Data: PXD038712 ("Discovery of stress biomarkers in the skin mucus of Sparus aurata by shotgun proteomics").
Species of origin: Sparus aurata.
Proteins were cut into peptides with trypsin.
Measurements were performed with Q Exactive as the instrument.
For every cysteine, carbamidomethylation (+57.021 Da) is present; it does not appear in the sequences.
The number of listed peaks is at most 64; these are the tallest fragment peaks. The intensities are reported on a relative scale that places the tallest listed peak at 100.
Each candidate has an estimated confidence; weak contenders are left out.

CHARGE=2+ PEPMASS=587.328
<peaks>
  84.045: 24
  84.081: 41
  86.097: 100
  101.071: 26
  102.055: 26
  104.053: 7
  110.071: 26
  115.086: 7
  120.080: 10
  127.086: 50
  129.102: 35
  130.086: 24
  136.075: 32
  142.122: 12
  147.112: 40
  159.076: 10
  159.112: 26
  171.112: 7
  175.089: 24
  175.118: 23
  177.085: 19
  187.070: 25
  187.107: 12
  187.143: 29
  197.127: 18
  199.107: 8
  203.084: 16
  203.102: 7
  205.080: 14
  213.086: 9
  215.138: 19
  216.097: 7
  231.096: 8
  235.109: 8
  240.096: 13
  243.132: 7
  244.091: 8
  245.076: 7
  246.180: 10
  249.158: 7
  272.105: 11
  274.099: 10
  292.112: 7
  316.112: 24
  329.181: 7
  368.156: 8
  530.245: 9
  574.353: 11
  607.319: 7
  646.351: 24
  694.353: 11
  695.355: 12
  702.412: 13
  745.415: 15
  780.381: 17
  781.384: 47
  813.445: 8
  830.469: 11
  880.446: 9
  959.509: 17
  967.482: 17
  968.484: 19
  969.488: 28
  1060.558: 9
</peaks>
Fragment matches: y1 at 147.11, y2 at 246.18, y5 at 574.35, y6 at 702.41, y7 at 830.47, y8 at 959.51, y9 at 1060.56, b2 at 215.14, y1-H2O at 129.10, y1-NH3 at 130.09, y7-NH3 at 813.45, b2-H2O at 197.13, a2 at 187.14, SQL internal at 329.18, imm E-H2O at 84.05, imm K-NH3 at 84.08, imm L/I at 86.10, imm Q at 101.07, imm E at 102.06
Proposed sequence: LTEQQSQLVK
Probability correct: 0.99
Alternative assignments: none in contention
Formula: C50H88N14O18
Explained intensity: 41%
Backbone bonds with an ion: 7 of 9
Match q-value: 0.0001
Organism: Sparus aurata
Residues the ladder does not order: S6-L8